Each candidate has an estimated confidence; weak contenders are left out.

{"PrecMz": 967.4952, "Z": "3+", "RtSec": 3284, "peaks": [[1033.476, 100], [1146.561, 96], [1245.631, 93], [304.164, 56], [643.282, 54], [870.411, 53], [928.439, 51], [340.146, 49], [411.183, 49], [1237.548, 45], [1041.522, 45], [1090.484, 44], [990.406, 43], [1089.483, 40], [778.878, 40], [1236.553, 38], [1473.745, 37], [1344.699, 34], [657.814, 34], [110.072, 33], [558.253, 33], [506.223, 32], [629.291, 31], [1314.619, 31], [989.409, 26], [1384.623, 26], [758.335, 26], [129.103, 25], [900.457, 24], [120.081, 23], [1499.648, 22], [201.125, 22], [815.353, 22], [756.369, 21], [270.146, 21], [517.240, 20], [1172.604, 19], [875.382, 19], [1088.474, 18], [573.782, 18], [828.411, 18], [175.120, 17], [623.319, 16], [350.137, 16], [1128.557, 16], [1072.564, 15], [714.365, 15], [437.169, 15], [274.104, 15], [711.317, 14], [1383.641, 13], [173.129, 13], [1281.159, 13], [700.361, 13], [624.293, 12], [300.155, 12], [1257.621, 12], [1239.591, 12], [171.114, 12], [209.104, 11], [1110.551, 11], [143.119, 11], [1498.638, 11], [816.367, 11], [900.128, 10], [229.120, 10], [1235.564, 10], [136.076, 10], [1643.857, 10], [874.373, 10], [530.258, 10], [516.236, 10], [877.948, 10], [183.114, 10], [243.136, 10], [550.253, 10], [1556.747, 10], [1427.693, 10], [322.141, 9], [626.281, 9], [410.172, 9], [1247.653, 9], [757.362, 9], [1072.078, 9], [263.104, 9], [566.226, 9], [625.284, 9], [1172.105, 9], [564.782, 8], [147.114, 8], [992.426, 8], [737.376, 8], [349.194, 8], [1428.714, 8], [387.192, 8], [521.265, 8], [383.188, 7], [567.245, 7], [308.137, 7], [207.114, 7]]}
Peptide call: MAHAFAEGLLSEGIEVVIYNLHSDER
Confidence: fairly confident
Modifications: none
Chemical formula: C128H198N34O41S
Calculated mass: 2899.4174 Da
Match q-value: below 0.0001
Neutral mass: 2899.464 Da
Residues whose order the peaks leave open: M1-A2, S23-D24
Explained peaks:
  110.072 Imm-H
  120.081 Imm-F
  136.076 Imm-Y
  143.119 GL-CO internal
  171.114 GL internal
  175.120 y1
  209.104 AH internal
  229.120 EV internal
  243.136 IE internal
  274.104 SEG internal
  300.155 EGL internal
  304.164 y2
  322.141 y5^2
  340.146 b3
  383.188 a4
  387.192 LSEG internal
  411.183 b4
  506.223 y4
  517.240 y8^2
  521.265 b10^2
  530.258 a5
  558.253 b5
  564.782 b11^2
  573.782 y9^2
  623.319 y10^2
  629.291 b6
  643.282 y5
  657.814 b13^2
  714.365 b14^2
  737.376 y12^2
  756.369 y6
  758.335 b7
  778.878 b15^2
  815.353 b8
  828.411 b16^2
  870.411 y7
  877.948 b17^2
  900.128 y24^3
  900.457 y24^3 M+1
  928.439 b9
  1033.476 y8
  1041.522 b10
  1110.551 b11-H2O
  1128.557 b11
  1146.561 y9
  1172.105 y21^2
  1172.604 y21^2 M+1
  1239.591 b12-H2O
  1245.631 y10
  1281.159 y23^2
  1314.619 b13
  1344.699 y11
  1427.693 b14
  1473.745 y12
  1556.747 b15
  1643.857 y14
Looks chimeric with: ISSFDFFVDYSGSMAMK [z=2] - y1 147.114, b2 201.125, y3 349.194, b5 550.253, y7 711.317, y9 989.409

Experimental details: The study covers Nitratidesulfovibrio vulgaris str. Hildenborough and Methanococcus maripaludis S2. Sample conditions: material: whole cells; medium: CCMA medium, anaerobic, 37 °C; time: stationary phase. Enzyme used for proteolysis: trypsin. Which instrument and fragmentation? Orbitrap Exploris 480 and HCD.